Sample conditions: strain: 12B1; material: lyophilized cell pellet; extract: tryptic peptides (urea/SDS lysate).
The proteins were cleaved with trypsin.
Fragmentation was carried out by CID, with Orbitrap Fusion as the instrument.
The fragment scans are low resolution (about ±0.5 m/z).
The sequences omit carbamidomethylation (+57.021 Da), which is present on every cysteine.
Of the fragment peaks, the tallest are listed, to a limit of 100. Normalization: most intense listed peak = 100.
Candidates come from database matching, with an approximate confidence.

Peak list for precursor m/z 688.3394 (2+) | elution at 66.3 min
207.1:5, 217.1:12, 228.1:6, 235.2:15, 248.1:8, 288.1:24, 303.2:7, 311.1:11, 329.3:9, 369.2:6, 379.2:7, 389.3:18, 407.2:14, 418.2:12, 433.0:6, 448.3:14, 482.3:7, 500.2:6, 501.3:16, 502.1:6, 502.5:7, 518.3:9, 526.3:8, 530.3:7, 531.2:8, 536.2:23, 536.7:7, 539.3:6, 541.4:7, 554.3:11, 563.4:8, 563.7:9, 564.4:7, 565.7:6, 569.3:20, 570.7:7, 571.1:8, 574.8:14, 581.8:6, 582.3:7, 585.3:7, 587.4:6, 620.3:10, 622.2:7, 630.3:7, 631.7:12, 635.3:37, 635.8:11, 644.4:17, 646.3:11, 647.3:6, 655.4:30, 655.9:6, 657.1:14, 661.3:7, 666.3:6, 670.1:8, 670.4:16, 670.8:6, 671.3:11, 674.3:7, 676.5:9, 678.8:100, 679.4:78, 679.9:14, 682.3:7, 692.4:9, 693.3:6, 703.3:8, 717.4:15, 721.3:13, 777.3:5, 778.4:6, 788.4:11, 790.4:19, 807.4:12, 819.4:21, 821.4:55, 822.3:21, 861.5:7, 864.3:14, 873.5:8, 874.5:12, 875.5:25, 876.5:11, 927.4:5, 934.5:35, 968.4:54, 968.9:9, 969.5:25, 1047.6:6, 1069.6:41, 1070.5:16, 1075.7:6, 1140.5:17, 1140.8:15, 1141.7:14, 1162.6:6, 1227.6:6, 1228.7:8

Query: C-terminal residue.
Arginine, written R.

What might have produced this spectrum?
{"LNTIDHLCFSR": "high, 99%"}

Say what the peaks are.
{"679.4": "prec-H2O++", "934.5": "y7+", "819.4": "y6+", "569.3": "y4+", "790.4": "b7-NH3+", "574.8": "y9++", "807.4": "b7+", "311.1": "b3-H2O+", "676.5": "b6-H2O+", "329.3": "b3+", "682.3": "y5+", "1047.6": "y8+", "228.1": "b2+", "539.3": "b5-H2O+"}

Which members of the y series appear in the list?
y4, y5, y6, y7, y8 and y9.

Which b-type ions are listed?
b2, b3 and b7.

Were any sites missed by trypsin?
Zero missed sites.

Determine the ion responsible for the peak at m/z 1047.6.
The ion observed at m/z 1047.6 is y8+. It represents the last 8 residues (IDHLCFSR), charge 1+.